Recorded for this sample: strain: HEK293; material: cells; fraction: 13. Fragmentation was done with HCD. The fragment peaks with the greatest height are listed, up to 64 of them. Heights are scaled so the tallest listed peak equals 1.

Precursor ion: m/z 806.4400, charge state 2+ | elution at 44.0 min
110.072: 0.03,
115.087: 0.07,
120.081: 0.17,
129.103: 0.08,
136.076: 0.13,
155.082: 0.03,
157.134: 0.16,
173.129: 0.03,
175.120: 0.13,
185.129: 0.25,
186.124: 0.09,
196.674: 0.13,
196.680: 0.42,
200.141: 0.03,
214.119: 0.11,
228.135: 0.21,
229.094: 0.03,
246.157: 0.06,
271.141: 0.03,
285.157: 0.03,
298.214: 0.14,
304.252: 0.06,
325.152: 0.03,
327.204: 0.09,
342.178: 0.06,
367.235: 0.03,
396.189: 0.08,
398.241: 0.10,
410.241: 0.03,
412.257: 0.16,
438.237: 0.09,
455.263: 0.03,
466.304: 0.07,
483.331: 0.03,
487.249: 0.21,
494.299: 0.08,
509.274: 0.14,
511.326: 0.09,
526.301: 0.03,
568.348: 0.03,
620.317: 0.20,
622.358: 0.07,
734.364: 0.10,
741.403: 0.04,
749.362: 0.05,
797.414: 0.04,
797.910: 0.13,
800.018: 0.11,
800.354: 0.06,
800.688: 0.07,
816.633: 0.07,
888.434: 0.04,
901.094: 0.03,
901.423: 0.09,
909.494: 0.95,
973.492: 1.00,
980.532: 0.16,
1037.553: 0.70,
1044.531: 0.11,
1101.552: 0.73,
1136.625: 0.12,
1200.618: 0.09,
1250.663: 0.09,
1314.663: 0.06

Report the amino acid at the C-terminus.
It is arginine (R).

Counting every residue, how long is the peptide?
17 amino acid residues.

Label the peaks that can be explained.
a2 157.134, y1 175.120, b2 185.129, internal-NV-CO 186.124, internal-LN-CO 200.141, internal-NV 214.119, internal-LN 228.135, internal-NVG 271.141, b3 298.214, internal-LNV 327.204, internal-NVGA 342.178, b4 412.257, a5 483.331, y10²⁺ 487.249, b5-NH3 494.299, b5 511.326, b6 568.348, b7-NH3 622.358, y7 734.364, y8-CH4SO 741.403, y10-CH4SO 909.494, y10 973.492, y11-CH4SO 980.532, y12-CH4SO 1037.553, y11 1044.531, y12 1101.552, y13-CH4SO 1136.625, y13 1200.618, y14-CH4SO 1250.663, y14 1314.663

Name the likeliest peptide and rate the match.
AILNVGAPAAGM(ox)NAAVR
Conf.: secure, 99%